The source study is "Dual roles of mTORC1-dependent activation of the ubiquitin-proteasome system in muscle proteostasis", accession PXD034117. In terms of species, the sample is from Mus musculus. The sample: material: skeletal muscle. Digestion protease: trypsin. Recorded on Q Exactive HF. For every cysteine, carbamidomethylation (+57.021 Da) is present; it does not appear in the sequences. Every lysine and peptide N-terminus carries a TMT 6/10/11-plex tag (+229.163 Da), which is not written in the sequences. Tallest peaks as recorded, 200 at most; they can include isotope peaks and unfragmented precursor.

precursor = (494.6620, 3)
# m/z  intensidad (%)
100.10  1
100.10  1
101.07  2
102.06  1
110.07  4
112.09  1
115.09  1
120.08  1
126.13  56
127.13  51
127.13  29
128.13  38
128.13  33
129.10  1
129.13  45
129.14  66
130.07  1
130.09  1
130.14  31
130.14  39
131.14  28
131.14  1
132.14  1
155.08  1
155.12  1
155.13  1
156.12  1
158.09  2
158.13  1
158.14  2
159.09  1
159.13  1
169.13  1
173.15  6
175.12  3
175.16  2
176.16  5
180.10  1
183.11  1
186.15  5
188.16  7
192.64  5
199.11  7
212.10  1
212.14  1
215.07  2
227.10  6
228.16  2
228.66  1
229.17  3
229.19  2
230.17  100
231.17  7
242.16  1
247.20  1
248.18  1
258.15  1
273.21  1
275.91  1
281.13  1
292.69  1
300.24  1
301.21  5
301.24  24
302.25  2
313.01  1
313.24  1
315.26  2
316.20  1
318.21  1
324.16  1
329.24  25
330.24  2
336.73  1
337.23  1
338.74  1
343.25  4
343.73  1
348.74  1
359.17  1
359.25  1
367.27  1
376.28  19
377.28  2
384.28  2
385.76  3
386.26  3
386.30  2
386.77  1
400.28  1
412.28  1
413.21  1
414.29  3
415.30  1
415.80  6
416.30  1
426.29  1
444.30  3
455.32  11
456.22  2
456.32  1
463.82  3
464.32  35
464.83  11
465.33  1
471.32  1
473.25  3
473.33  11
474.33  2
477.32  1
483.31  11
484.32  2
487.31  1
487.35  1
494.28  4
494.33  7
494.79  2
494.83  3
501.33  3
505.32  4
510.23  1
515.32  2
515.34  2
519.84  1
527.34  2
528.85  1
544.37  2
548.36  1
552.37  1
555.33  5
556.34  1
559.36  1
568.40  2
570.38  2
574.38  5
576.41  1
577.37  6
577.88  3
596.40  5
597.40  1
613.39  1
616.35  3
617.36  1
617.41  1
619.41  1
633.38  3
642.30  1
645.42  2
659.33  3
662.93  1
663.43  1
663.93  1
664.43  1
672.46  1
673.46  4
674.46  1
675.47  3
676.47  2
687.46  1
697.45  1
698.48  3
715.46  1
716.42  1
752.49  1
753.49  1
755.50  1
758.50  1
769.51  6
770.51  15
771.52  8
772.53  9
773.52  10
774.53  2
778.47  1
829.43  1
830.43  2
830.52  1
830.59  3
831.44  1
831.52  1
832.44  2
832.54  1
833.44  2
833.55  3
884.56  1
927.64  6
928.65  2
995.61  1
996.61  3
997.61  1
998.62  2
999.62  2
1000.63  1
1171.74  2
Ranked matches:
* VPEPPKK (confidence 95%)
Modifications: only the fixed ones
Molecular formula: C61[13C]12H123N12[15N]3O16
Monoisotopic mass: 1480.9586 Da
Mass error: +3.8 ppm
Matched intensity: 68%
Backbone bonds with an ion: 6 of 6
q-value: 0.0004
Protein match: Titin (Ttn, A2ASS6)
Species: Mus musculus
Peak labels: 376.28 is y1, 367.27 is y2 2+, 830.59 is y3, 415.80 is y3 2+, 927.64 is y4, 464.32 is y4 2+, 528.85 is y5 2+, 577.37 is y6 2+, 329.24 is b1, 426.29 is b2, 555.33 is b3, 359.25 is y1-NH3, 519.84 is y5-H2O 2+, 301.24 is a1, 527.34 is a3, 324.16 is PEP internal, 552.37 is PPK internal, 778.47 is PEPPK internal, 102.06 is immonium E, 230.17 is whole tag, 126.13 is reporter ion, 127.13 is reporter ion, 127.13 is reporter ion, 128.13 is reporter ion, 128.13 is reporter ion, 129.13 is reporter ion, 129.14 is reporter ion, 130.14 is reporter ion, 130.14 is reporter ion, 131.14 is reporter ion, 131.14 is reporter ion, 132.14 is reporter ion 13C, 231.17 is whole tag 13C, 302.25 is a1 13C, 330.24 is b1 13C, 377.28 is y1 13C, 416.30 is y3 2+ 13C, 464.83 is y4 2+ 13C, 465.33 is y4 2+ 13C2, 556.34 is b3 13C, 577.88 is y6 2+ 13C, 928.65 is y4 13C